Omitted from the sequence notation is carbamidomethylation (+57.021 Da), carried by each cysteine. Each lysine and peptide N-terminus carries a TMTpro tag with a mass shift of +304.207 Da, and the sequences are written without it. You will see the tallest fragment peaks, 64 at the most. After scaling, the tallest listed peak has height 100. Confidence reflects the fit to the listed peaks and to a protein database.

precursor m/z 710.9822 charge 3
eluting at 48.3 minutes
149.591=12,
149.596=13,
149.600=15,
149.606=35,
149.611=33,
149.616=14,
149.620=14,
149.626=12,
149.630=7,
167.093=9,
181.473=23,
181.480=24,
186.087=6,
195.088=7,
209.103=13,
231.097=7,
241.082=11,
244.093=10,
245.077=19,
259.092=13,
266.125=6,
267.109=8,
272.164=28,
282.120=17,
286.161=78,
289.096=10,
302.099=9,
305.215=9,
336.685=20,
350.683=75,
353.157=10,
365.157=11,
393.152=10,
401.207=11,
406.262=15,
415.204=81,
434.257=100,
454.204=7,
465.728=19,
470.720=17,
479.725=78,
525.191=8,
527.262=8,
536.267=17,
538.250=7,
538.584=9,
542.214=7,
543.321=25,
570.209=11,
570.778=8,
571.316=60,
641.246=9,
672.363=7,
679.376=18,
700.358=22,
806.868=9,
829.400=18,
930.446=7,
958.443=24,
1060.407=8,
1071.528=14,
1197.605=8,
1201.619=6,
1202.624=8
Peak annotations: 1060.407 y(10), 434.257 b(1) +E, 571.316 b(2) +H, 286.161 b(2)^2, 700.358 b(3) +E, 350.683 b(3)^2, 829.400 b(4) +E, 415.204 b(4)^2, 958.443 b(5) +E, 479.725 b(5)^2, 1071.528 b(6) +L, 536.267 b(6)^2, 244.093 y(2)-18, 245.077 y(2)-17, 302.099 y(3)-17, 470.720 b(5)-18^2, 527.262 b(6)-18^2, 406.262 a(1), 543.321 a(2), 672.363 a(3), 930.446 a(5), 167.093 int. GH-28, 186.087 int. GQ, 195.088 int. GH, 209.103 int. HA, 231.097 int. EE-28, 241.082 int. EE-18, 259.092 int. EE, 266.125 int. GHA, 267.109 int. HE, 282.120 int. SGH, 289.096 int. CQ, 353.157 int. SGHA, 525.191 int. HEEE, 305.215 whole tag
Hits:
1. EHEEELCQSGHATGQD - probable
Chemical formula: C79[13C]7H132N24[15N]2O35S | Precursor mass error: +0.1 ppm | Explained intensity: 67% | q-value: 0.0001 | Organism: Mus musculus | Order not fixed by the main ion series: C7-D16

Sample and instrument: The study's record names Homo sapiens and Mus musculus. Experimental condition: run type: fraction series; material: hippocampus; tmt channels: wild type and Crbn knockout mice (4 each); fraction: 14. Protein cleavage by trypsin. Mass spectrometer: Orbitrap Eclipse. Fragmentation method: HCD.